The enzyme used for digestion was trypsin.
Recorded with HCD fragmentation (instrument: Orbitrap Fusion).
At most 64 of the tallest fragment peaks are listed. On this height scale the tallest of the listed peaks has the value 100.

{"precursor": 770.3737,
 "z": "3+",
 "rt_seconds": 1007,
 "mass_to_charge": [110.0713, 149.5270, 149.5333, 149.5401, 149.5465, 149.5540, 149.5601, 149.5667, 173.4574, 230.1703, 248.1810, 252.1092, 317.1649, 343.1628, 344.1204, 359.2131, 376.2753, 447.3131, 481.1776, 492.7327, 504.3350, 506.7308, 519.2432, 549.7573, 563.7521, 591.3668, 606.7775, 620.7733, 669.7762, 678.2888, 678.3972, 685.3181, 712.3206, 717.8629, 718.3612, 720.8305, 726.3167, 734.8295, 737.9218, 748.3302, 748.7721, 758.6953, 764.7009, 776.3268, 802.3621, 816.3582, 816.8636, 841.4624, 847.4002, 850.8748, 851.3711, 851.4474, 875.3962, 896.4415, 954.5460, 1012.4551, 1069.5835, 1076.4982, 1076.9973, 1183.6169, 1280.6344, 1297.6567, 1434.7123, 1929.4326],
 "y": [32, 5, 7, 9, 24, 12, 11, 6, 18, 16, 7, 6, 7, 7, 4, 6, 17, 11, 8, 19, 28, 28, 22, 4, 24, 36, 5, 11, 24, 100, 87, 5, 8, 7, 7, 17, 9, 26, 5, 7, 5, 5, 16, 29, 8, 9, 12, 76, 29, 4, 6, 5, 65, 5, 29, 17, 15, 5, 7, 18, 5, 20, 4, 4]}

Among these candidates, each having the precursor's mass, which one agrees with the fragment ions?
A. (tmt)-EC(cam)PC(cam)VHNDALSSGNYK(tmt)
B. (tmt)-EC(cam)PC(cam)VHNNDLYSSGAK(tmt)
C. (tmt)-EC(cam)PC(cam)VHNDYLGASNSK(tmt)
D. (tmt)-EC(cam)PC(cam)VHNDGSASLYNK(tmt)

B = (tmt)-EC(cam)PC(cam)VHNNDLYSSGAK(tmt). Matching the b and y ions to the spectrum gives 13 for A, 22 for B, 13 for C and 13 for D.

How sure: almost certain
Peak assignments: 678.2888 [b9++], 678.3972 [y5], 841.4624 [y6], 875.3962 [b5], 591.3668 [y4], 110.0713 [H immonium], 954.5460 [y7], 847.4002 [a5], 776.3268 [b4], 506.7308 [b6++], 504.3350 [y3], 734.8295 [b10++], 669.7762 [b9-NH3++], 563.7521 [b7++], 519.2432 [b2], 1297.6567 [y10], 1183.6169 [y9], 376.2753 [y1], 1012.4551 [b6], 230.1703 [tag ion], 764.7009 [parent-NH3+++], 816.8636 [b11++ 13C], 620.7733 [b8++], 447.3131 [y2], 816.3582 [b11++], 726.3167 [b10-NH3++], 481.1776 [HNND internal], 718.3612 [y11++ 13C], 748.3302 [a4], 343.1628 [NDL internal], 717.8629 [y11++], 359.2131 [b1], 252.1092 [HN internal], 851.3711 [b12-NH3++], 1280.6344 [y10-NH3], 1434.7123 [y11], 850.8748 [b12-H2O++], 344.1204 [NND internal]